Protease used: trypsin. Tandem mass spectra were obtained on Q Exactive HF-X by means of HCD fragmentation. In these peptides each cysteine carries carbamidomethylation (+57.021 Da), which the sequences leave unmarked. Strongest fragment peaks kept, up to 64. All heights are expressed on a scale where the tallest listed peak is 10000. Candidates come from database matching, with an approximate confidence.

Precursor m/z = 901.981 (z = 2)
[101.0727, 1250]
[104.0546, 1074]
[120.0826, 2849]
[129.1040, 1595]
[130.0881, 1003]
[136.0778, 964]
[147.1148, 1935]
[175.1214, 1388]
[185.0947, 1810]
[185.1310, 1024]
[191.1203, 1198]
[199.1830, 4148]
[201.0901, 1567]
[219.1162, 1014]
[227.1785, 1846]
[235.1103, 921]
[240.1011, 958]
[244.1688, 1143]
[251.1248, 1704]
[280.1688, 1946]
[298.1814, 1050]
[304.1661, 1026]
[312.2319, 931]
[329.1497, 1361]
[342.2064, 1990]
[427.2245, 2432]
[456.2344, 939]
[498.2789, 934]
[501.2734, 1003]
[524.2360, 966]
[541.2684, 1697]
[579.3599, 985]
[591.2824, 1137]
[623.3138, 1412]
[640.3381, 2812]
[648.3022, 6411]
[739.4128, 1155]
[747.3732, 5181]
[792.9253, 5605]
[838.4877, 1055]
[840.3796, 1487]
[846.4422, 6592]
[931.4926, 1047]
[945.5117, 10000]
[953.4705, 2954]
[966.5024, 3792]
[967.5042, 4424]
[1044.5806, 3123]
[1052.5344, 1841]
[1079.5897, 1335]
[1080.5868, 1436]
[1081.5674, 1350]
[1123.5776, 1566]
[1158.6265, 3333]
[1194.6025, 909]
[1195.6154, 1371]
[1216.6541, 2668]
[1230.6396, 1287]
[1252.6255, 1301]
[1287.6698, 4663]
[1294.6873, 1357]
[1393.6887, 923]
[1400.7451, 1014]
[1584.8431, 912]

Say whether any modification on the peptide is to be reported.
No.

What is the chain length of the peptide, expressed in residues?
Number of residues: 17.

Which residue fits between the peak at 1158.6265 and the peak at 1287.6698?
The spacing comes out at 129.0433. That corresponds to glutamate (E), residue mass 129.0426.

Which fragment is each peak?
175.1214 = y1 +R, 304.1661 = y2 +E, 591.2824 = y5 +SAE, 648.3022 = y6 +G, 747.3732 = y7 +V, 846.4422 = y8 +V, 945.5117 = y9 +V, 1044.5806 = y10 +V, 1158.6265 = y11 +N, 1287.6698 = y12 +E, 1400.7451 = y13 +I, 1584.8431 = y15 +PS, 792.9253 = y15^2, 219.1162 = b2 +FA, 498.2789 = b5-18, 191.1203 = a2, 185.0947 = internal PS, 201.0901 = internal AE, 280.1688 = internal PSI-18, 298.1814 = internal PSI, 427.2245 = internal PSIE, 541.2684 = internal PSIEN, 640.3381 = internal PSIENV, 120.0826 = F immonium

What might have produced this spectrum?
FAPSIENVVVVGSAEER
Confidence in the match: secure
Likely co-fragmented peptide: LIDVTNNHSSLVAEQLGNTDATFIK, 3+, precursor 900.81. Ions: 147.1148 = y1, 227.1785 = b2, 342.2064 = b3, 579.3599 = y5, 966.5024 = y9, 1079.5897 = y10